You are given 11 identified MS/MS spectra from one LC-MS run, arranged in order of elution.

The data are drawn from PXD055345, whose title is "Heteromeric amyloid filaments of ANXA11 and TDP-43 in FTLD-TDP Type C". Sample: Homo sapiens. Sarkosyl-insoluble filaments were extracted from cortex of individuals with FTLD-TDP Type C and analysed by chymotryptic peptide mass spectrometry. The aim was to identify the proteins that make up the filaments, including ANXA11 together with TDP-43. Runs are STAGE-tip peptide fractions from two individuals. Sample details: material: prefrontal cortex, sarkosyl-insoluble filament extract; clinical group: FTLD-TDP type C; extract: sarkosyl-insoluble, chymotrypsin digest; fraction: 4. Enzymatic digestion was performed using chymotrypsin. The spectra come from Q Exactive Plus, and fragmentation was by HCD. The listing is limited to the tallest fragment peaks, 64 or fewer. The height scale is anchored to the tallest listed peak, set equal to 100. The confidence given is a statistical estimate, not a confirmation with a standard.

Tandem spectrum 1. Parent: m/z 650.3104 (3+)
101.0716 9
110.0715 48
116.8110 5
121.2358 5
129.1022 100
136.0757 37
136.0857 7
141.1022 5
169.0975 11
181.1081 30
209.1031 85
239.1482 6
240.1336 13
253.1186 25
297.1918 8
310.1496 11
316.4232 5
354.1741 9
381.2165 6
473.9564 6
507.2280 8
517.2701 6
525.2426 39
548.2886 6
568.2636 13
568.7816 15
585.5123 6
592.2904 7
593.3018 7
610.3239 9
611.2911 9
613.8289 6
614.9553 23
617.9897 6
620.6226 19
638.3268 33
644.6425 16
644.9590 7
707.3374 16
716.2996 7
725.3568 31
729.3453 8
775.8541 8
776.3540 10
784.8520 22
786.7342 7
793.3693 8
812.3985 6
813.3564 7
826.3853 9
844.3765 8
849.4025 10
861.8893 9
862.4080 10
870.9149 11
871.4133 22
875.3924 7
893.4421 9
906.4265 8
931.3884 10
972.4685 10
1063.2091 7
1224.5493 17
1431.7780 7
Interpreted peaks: 253.12 [y2+] | 381.22 [y3+] | 813.36 [y7+] | 1224.55 [y11+] | 870.91 [y17++] | 906.43 [y18++] | 209.10 [b2+] | 310.15 [b3+] | 525.24 [b6+] | 638.33 [b7+] | 725.36 [b8+] | 893.44 [b10+] | 568.78 [b12++] | 784.85 [b16++] | 862.41 [y17-NH3++] | 507.23 [b6-H2O+] | 707.34 [b8-H2O+] | 354.17 [b8-H2O++] | 775.85 [b16-H2O++] | 776.35 [b16-NH3++] | 181.11 [a2+] | 644.64 [prec-NH3+++] | 141.10 [internal PA-CO] | 169.10 [internal PA] | 297.19 [internal PAK] | 101.07 [imm(Q)] | 110.07 [imm(H)] | 136.08 [imm(Y)] | 871.41 [y17++ isotope]
Best candidate: HATSGALSPAKDC(+57.02)GSQKYA
Reliability: very high
Modifications: carbamidomethylation on C13 | Source protein: Gap junction alpha-1 protein (GJA1, P17302) | Organism: Homo sapiens

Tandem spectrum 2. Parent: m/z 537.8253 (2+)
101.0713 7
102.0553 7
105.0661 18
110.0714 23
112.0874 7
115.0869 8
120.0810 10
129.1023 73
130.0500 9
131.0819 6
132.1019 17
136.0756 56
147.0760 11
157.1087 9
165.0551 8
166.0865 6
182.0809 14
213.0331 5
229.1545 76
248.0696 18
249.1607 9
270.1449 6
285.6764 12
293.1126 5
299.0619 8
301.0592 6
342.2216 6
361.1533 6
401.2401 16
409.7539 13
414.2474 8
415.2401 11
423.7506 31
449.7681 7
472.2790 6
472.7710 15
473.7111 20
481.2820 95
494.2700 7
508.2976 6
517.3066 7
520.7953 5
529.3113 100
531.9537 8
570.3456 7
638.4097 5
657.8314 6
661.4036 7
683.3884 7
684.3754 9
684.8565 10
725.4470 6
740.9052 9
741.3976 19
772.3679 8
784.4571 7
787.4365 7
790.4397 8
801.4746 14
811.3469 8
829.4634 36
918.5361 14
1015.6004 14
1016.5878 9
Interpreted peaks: 132.10 [y1+] | 229.15 [y2+] | 661.40 [y5+] | 790.44 [y6+] | 918.54 [y7+] | 414.25 [b3+] | 570.35 [b4+] | 285.68 [b4++] | 342.22 [b5++] | 423.75 [b6++] | 472.28 [b7++] | 829.46 [b6-NH3+] | 415.24 [b6-NH3++] | 529.31 [prec-NH3++] | 102.06 [imm(E)] | 112.09 [imm(R-NH3)] | 136.08 [imm(Y)]
Best candidate: RKERLYPL
Reliability: high
Also possible: KERRYLPL (very low)
Modifications: none | Source protein: Large ribosomal subunit protein uL29 (RPL35, P42766) | Organism: Homo sapiens

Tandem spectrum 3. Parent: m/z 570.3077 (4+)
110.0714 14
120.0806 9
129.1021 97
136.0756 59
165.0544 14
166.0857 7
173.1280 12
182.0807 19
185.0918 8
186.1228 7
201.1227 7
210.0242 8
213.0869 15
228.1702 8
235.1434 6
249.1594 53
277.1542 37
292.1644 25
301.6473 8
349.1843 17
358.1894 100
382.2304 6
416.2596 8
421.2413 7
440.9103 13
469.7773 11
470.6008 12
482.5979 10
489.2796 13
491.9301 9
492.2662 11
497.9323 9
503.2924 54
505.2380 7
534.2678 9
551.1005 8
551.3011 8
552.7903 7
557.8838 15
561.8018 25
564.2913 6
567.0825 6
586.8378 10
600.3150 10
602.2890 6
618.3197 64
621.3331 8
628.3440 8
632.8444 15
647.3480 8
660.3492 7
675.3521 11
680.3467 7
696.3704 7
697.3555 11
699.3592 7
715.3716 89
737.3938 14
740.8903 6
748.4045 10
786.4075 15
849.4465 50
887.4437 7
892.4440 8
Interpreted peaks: 416.26 [y3+] | 503.29 [y4+] | 618.32 [y5+] | 715.37 [y6+] | 358.19 [y6++] | 786.41 [y7+] | 277.15 [b2+] | 586.84 [b10++] | 497.93 [b13+++] | 600.32 [y5-H2O+] | 697.36 [y6-H2O+] | 349.18 [y6-H2O++] | 737.39 [b13-H2O++] | 249.16 [a2+] | 185.09 [internal PD-CO] | 186.12 [internal GK] | 213.09 [internal PD] | 228.17 [internal VK] | 136.08 [imm(Y)]
Best candidate: YIVKQGKINQM(+15.99)ATAPDSQRL as its M+1 isotope
Reliability: high
Modifications: oxidation on M11 | Source protein: Structural maintenance of chromosomes protein 3 (SMC3, Q9UQE7) | Organism: Homo sapiens

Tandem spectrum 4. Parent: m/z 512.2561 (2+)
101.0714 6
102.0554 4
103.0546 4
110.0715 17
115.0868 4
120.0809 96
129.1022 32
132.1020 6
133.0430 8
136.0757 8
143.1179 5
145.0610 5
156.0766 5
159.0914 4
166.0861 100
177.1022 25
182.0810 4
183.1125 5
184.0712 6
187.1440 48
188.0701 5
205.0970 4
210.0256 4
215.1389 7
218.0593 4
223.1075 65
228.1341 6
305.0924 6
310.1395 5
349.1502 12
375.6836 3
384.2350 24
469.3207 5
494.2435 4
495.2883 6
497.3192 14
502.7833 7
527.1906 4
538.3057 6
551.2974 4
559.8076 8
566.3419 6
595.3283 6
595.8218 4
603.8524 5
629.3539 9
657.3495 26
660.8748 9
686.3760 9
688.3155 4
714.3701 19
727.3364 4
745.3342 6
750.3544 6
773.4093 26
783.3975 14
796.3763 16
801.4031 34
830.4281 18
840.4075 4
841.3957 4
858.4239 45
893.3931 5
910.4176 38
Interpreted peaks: 166.09 [y1+] | 223.11 [y2+] | 310.14 [y3+] | 527.19 [y5+] | 796.38 [y7+] | 910.42 [y8+] | 228.13 [b2+] | 384.24 [b3+] | 497.32 [b4+] | 657.35 [b5+] | 714.37 [b6+] | 801.40 [b7+] | 858.42 [b8+] | 205.10 [y2-H2O+] | 349.15 [y4-H2O+] | 893.39 [y8-NH3+] | 783.40 [b7-H2O+] | 840.41 [b8-H2O+] | 841.40 [b8-NH3+] | 469.32 [a4+] | 629.35 [a5+] | 686.38 [a6+] | 773.41 [a7+] | 830.43 [a8+] | 145.06 [internal GS] | 218.06 [internal C(+57.02)G] | 305.09 [internal C(+57.02)GS] | 120.08 [imm(F)] | 133.04 [imm(C(cam))]
Best candidate: INRLC(+57.02)GSGF
Reliability: very high
Modifications: carbamidomethylation on C5 | Source protein: 3-ketoacyl-CoA thiolase, mitochondrial (ACAA2, P42765) | Organism: Homo sapiens

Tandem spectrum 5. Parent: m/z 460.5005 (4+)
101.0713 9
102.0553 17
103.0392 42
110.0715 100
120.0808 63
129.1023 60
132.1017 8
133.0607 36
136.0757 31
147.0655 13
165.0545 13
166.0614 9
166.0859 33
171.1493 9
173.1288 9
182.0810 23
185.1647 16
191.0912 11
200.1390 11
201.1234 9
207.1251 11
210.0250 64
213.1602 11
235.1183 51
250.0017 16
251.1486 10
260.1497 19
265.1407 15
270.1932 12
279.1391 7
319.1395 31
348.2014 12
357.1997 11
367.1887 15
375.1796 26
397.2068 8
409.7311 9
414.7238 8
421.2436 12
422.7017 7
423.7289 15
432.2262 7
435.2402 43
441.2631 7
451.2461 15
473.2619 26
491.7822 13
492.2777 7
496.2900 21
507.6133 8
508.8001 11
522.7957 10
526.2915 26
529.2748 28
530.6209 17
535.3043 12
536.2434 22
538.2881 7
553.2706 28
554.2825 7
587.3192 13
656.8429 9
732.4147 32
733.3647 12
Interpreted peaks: 133.06 [y1+] | 553.27 [y5+] | 733.36 [b7+] | 367.19 [b7++] | 423.73 [b8++] | 473.26 [b9++] | 522.80 [b10++] | 587.32 [b11++] | 507.61 [b14+++] | 536.24 [y5-NH3+] | 414.72 [b8-H2O++] | 348.20 [internal LPH] | 102.06 [imm(E)] | 110.07 [imm(H)]
Best candidate: M(+15.99)GKNTGKIVVELPHSVN
Reliability: very high
Modifications: oxidation on M1 | Source protein: Prostaglandin reductase 3 (PTGR3, Q8N4Q0) | Organism: Homo sapiens

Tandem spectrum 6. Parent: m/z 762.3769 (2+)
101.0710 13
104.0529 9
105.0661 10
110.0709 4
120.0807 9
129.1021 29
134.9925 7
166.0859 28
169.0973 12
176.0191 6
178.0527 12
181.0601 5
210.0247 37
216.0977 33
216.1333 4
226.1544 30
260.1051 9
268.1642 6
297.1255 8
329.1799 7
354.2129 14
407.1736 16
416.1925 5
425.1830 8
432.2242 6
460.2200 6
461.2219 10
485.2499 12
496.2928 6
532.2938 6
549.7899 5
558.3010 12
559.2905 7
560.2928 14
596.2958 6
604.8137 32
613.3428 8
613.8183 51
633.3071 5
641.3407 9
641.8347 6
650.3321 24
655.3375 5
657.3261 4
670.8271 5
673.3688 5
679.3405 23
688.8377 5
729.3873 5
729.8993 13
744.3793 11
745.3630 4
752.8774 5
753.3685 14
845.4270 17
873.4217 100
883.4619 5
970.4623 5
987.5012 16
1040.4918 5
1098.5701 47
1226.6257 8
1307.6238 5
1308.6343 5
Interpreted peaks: 166.09 [y1+] | 297.13 [y2+] | 425.18 [y3+] | 650.33 [y5+] | 216.10 [b2+] | 329.18 [b3+] | 613.34 [b5+] | 744.38 [b6+] | 873.42 [b7+] | 1098.57 [b9+] | 549.79 [b9++] | 1226.63 [b10+] | 613.82 [b10++] | 679.34 [b11++] | 407.17 [y3-H2O+] | 633.31 [y5-NH3+] | 604.81 [b10-H2O++] | 670.83 [b11-NH3++] | 845.43 [a7+] | 752.88 [prec-H2O++] | 753.37 [prec-NH3++] | 226.15 [internal PK] | 260.11 [internal QM] | 354.21 [internal PKQ] | 485.25 [internal PKQM] | 101.07 [imm(Q)] | 104.05 [imm(M)] | 120.08 [imm(F)]
Best candidate: SQLQRMEPKQMF as its M+1 isotope
Reliability: very high
Modifications: none | Source protein: Acyl-coenzyme A thioesterase 8 (ACOT8, O14734) | Organism: Homo sapiens

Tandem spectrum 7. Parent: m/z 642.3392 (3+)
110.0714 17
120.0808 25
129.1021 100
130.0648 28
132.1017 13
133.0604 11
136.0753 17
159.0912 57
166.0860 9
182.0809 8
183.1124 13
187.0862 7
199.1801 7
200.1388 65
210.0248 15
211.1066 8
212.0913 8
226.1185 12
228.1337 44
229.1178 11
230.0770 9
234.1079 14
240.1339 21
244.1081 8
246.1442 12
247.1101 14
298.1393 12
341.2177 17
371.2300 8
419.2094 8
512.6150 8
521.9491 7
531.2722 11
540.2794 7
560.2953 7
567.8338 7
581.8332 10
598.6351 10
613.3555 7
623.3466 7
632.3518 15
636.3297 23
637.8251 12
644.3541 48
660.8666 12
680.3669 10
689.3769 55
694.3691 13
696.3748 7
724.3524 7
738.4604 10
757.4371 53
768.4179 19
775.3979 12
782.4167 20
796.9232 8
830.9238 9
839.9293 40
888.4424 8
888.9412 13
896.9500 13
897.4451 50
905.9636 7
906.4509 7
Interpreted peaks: 132.10 [y1+] | 246.14 [y2+] | 371.23 [b3+] | 613.36 [b5+] | 581.83 [b11++] | 632.35 [b12++] | 660.87 [b13++] | 689.38 [b14++] | 782.42 [b15++] | 839.93 [b16++] | 896.95 [b17++] | 228.13 [y2-H2O+] | 229.12 [y2-NH3+] | 240.13 [b2-H2O+] | 623.35 [b12-H2O++] | 680.37 [b14-H2O++] | 830.92 [b16-H2O++] | 888.44 [b17-NH3++] | 636.33 [prec-NH3+++] | 110.07 [imm(H)] | 159.09 [imm(W)] | 888.94 [b17-NH3++ isotope] | 897.45 [b17++ isotope]
Best candidate: KELIEKHAGGVTGGWDNL as its M+1 isotope
Reliability: very high
Modifications: none | Source protein: NADH dehydrogenase [ubiquinone] flavoprotein 1, mitochondrial (NDUFV1, P49821) | Organism: Homo sapiens

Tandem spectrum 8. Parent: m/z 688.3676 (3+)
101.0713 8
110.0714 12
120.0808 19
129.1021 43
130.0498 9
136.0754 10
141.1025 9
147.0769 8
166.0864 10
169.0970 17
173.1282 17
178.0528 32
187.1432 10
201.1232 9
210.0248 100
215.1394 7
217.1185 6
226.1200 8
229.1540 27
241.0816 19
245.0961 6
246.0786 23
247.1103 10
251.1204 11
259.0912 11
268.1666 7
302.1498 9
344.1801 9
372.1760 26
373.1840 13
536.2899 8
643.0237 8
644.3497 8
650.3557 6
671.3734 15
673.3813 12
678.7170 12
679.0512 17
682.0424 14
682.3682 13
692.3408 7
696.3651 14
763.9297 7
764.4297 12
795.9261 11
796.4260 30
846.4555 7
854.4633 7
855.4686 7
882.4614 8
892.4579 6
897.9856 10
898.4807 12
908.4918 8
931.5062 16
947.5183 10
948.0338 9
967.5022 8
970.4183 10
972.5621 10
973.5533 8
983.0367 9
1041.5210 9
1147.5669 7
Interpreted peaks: 166.09 [y1+] | 908.49 [y8+] | 696.37 [y13++] | 882.46 [y17++] | 967.50 [y19++] | 671.37 [b7+] | 855.47 [b9+] | 1041.52 [b11+] | 141.10 [b3-H2O++] | 682.04 [prec-H2O+++] | 682.37 [prec-NH3+++] | 101.07 [imm(Q)] | 120.08 [imm(F)]
Best candidate: KAVGSLDPSADLSSQRGKVF as its M+1 isotope
Reliability: high
Modifications: none | Source protein: Receptor-type tyrosine-protein phosphatase T (PTPRT, O14522) | Organism: Homo sapiens

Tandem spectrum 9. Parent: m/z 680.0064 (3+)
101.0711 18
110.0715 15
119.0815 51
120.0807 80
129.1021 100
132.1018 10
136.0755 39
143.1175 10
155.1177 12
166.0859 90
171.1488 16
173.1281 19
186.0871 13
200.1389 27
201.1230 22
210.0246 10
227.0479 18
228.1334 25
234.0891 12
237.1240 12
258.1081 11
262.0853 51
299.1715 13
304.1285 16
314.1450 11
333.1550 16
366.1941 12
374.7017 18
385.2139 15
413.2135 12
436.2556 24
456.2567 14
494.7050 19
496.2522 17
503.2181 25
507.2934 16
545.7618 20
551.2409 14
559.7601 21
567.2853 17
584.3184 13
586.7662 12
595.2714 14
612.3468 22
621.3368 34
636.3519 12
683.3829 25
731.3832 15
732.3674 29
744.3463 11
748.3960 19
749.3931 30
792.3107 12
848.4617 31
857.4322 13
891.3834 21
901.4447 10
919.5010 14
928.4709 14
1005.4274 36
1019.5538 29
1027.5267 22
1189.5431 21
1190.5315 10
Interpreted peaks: 166.09 [y1+] | 237.12 [y2+] | 436.26 [y4+] | 507.29 [y5+] | 621.34 [y6+] | 749.39 [y7+] | 848.46 [y8+] | 919.50 [y9+] | 262.09 [b2+] | 792.31 [b7+] | 891.38 [b8+] | 1005.43 [b9+] | 503.22 [b9++] | 559.76 [b10++] | 1189.54 [b11+] | 595.27 [b11++] | 732.37 [y7-NH3+] | 494.71 [b9-NH3++] | 551.24 [b10-NH3++] | 586.77 [b11-NH3++] | 234.09 [a2+] | 186.09 [internal NA] | 200.14 [internal AK] | 228.13 [internal NL] | 299.17 [internal NLA] | 314.15 [internal QNA] | 413.21 [internal AVQN] | 101.07 [imm(Q)] | 120.08 [imm(F)]
Best candidate: TC(+57.02)SGEKEVNLAVQNAKAAF as its M+1 isotope
Reliability: very high
Modifications: carbamidomethylation on C2 | Source protein: 4-trimethylaminobutyraldehyde dehydrogenase (ALDH9A1, P49189) | Organism: Homo sapiens

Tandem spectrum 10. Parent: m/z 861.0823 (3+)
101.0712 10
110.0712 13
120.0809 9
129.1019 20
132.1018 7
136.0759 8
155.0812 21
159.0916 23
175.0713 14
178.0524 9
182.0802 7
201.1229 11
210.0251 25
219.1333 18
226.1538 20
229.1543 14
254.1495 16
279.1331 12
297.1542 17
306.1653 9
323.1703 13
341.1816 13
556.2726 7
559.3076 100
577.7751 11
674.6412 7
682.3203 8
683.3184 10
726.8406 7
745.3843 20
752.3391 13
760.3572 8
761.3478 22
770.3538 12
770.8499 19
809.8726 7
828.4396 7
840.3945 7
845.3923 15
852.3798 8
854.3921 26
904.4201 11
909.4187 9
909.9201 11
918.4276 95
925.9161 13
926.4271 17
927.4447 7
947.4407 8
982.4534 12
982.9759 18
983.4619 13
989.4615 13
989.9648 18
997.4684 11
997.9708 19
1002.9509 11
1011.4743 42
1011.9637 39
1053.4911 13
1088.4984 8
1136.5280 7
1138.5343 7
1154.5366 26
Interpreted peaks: 132.10 [y1+] | 219.13 [y2+] | 306.17 [y3+] | 559.31 [y6+] | 745.38 [y7+] | 997.47 [y19++] | 845.39 [b7+] | 982.45 [b8+] | 1053.49 [b9+] | 1154.54 [b10+] | 577.78 [b10++] | 683.32 [b12++] | 726.84 [b13++] | 770.35 [b14++] | 854.39 [b16++] | 918.43 [b17++] | 1011.47 [b18++] | 1088.50 [b20++] | 201.12 [y2-H2O+] | 927.44 [y9-NH3+] | 1136.53 [b10-H2O+] | 761.35 [b14-H2O++] | 809.87 [b15-H2O++] | 909.42 [b17-H2O++] | 909.92 [b17-NH3++] | 1002.95 [b18-NH3++] | 155.08 [internal PG] | 175.07 [internal SS] | 254.15 [internal PGV] | 297.15 [internal PAQ] | 341.18 [internal PGVS] | 101.07 [imm(Q)] | 110.07 [imm(H)] | 159.09 [imm(W)] | 770.85 [b14++ isotope] | 983.46 [b8+ isotope] | 997.97 [y19++ isotope]
Best candidate: RTESIEEHATPNSSPAQWPGVSSL as its M+1 isotope
Reliability: very high
Modifications: none | Source protein: DmX-like protein 2 (DMXL2, Q8TDJ6) | Organism: Homo sapiens

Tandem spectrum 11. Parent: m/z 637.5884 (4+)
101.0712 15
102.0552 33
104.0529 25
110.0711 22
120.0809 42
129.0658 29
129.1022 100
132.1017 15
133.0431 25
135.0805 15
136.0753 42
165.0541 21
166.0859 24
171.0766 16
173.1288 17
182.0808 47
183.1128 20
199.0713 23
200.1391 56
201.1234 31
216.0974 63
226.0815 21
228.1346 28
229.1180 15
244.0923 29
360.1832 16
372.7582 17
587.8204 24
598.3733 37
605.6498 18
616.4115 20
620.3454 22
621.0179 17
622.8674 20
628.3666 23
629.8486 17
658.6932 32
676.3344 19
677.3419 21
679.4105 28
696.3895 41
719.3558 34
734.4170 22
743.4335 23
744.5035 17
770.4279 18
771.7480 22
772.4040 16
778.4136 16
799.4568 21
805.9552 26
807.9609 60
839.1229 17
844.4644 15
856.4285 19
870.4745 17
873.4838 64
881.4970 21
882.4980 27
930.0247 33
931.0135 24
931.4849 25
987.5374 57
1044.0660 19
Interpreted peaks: 132.10 [y1+] | 616.41 [y5+] | 744.50 [y6+] | 372.76 [y6++] | 622.87 [y10++] | 679.41 [y11++] | 743.43 [y12++] | 807.96 [y13++] | 873.48 [y14++] | 930.02 [y15++] | 620.35 [y15+++] | 987.54 [y16++] | 658.69 [y16+++] | 1044.07 [y17++] | 696.39 [y17+++] | 216.10 [b2+] | 200.14 [y3-NH3++] | 799.46 [y13-NH3++] | 199.07 [b2-NH3+] | 101.07 [imm(Q)] | 102.06 [imm(E)] | 104.05 [imm(M)]
Best candidate: TNENLDLMEQLEKQDKTVRKL as its M+2 isotope
Reliability: very high
Modifications: none | Source protein: Unconventional myosin-Va (MYO5A, Q9Y4I1) | Organism: Homo sapiens